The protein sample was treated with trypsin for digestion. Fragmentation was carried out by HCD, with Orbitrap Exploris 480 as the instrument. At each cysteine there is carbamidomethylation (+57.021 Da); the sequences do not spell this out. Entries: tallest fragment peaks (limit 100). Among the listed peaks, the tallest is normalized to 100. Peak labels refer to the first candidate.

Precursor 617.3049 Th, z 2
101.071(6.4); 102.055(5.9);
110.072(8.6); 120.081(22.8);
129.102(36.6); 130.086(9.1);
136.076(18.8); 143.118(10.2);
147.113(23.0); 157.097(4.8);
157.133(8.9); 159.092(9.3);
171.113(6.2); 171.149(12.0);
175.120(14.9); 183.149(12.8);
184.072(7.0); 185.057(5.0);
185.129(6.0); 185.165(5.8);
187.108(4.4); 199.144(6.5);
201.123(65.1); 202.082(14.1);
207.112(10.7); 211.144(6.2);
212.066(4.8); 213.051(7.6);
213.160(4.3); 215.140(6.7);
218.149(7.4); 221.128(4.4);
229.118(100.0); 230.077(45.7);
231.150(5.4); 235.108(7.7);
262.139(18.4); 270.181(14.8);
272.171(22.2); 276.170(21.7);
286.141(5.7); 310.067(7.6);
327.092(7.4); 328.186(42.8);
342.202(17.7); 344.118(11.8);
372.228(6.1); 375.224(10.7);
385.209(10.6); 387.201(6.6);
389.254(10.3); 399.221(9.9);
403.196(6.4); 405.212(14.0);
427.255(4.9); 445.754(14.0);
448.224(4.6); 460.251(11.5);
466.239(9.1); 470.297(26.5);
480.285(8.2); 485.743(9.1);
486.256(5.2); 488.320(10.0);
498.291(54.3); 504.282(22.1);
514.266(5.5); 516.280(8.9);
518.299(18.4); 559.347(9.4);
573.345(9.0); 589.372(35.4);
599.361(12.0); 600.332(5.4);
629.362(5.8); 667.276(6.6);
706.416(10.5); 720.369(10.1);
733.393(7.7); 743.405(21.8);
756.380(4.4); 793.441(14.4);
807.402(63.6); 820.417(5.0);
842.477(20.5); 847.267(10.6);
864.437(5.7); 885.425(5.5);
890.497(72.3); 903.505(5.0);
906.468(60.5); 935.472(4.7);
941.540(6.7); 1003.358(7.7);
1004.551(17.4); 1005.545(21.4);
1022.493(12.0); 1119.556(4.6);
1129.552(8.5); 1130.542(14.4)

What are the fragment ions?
[(147.113, "y1"), (262.139, "y2"), (375.224, "y3"), (559.347, "y5"), (706.416, "y6"), (793.441, "y7"), (890.497, "y8"), (445.754, "y8 2+"), (1004.551, "y9"), (1119.556, "y10"), (230.077, "b2"), (344.118, "b3"), (129.102, "y1-H2O"), (130.086, "y1-NH3"), (470.297, "y4-H2O"), (212.066, "b2-H2O"), (213.051, "b2-NH3"), (327.092, "b3-NH3"), (202.082, "a2"), (342.202, "LID internal"), (403.196, "PSFA internal"), (516.280, "PSFAL internal"), (629.362, "PSFALI internal"), (120.081, "immonium F")]

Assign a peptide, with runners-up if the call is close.
NDNPSFALIDK
Chance of being right: 90%
Probable second peptide in the scan: DLVVSM[Oxidation]LNQAK (2+, m/z 617.33): y2 218.149, b2 229.118, b3 328.186, b4 427.255, y4 460.251, y6 720.369, y7 807.402, y8 906.468, y9 1005.545